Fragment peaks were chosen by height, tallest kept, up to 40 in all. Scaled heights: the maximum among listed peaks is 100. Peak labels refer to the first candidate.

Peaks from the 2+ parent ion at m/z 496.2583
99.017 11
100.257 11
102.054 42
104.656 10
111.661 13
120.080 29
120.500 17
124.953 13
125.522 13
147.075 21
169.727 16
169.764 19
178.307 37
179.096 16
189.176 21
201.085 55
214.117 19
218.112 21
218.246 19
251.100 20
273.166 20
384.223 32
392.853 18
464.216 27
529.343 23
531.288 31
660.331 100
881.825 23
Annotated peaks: b2 +[Carbamidomethyl]-VG (214.117); b4 +LG (384.223); b5 +F (531.288); b6 +E (660.331); y2-H2O (201.085); E immonium (102.054); F immonium (120.080)
Likeliest peptide: [Carbamidomethyl]-VGLGFELEA (low)
Observed mass: 990.502 Da

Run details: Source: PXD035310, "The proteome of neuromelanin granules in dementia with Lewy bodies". Sample species: Homo sapiens. Cleaved with trypsin. Instrument used: Orbitrap Fusion Lumos. Fragmentation used: HCD.